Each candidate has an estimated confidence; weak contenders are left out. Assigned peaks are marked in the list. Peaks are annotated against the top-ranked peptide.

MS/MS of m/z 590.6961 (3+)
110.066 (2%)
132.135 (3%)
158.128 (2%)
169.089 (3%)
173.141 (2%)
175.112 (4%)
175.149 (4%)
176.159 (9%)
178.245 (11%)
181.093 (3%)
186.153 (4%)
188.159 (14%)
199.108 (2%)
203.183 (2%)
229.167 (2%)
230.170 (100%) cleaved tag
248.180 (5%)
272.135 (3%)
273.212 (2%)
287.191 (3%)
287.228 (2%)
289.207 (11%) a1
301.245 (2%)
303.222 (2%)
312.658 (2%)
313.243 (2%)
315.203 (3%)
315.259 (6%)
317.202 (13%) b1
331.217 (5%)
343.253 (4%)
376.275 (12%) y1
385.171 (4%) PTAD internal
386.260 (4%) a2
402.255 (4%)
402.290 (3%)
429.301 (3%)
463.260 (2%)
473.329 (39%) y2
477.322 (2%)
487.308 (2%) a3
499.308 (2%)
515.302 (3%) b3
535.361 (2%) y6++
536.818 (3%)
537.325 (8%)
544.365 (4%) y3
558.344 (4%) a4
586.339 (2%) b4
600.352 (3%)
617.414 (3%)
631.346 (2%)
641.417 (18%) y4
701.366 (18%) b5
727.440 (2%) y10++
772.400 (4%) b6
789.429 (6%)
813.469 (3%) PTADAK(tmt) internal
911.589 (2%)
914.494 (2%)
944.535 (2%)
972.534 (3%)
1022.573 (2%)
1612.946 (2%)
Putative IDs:
1. (tmt)-SPTADAK(tmt)PAPK(tmt) (confident, 99%)
Calculated mass: 1769.0656 Da; Explained intensity: 61%; Bond coverage: 9 of 10; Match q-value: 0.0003; Protein: Ladinin-1 (LAD1, O00515); Species: Homo sapiens; Order taken from the database: P2-T3

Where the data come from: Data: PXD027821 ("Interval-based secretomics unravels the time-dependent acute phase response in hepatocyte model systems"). Organism: Homo sapiens. Sample conditions: material: secretome (cell culture supernatant). Protein cleavage by trypsin. Measured on Q Exactive.